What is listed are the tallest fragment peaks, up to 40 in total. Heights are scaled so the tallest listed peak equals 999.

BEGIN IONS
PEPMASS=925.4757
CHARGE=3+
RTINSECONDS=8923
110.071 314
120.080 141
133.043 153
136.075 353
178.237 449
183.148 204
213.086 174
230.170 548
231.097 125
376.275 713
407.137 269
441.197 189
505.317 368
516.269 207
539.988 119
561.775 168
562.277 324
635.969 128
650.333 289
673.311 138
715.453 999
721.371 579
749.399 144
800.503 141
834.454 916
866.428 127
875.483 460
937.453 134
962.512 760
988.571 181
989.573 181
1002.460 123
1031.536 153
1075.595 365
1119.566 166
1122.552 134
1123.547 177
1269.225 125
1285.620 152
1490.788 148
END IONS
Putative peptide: (tmt)-YEQAIQC(cam)YTEAISLC(cam)PIEK(tmt) - high, 99%
PTMs: a TMT 6/10/11-plex tag on the N-terminus, carbamidomethylation on C7, carbamidomethylation on C15 and a TMT 6/10/11-plex tag on K19
Formula: C117[13C]8H198N26[15N]2O38S2
Monoisotopic mass: 2773.4072 Da
Error: -0.7 ppm
Bonds covered: 11 of 18
Protein match: Translocase of outer mitochondrial membrane 70 (TOMM70, A0ABI7X7H0)
Neutral mass: 2773.405 Da
Residues whose order the peaks leave open: Y1-Q3, Y8-I12, P16-I17
Ion assignments: imm. C(cam) (133.043), imm. Y (136.075), internal TE-H2O (213.086), tag ion (230.170), internal TE (231.097), y1 (376.275), y2 (505.317), b3 (650.333), y4 (715.453), b4 (721.371), b5 (834.454), y5 (875.483), b6 (962.512), y6 (988.571), y6 isotope (989.573), y7 (1075.595), b7 (1122.552), b7 isotope (1123.547)

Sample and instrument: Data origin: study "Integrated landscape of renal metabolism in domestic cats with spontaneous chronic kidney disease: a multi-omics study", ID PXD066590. The sample comes from Felis catus. Sample conditions: material: kidney cortex. Digestion of the proteins employed trypsin. Run on Orbitrap Fusion Lumos.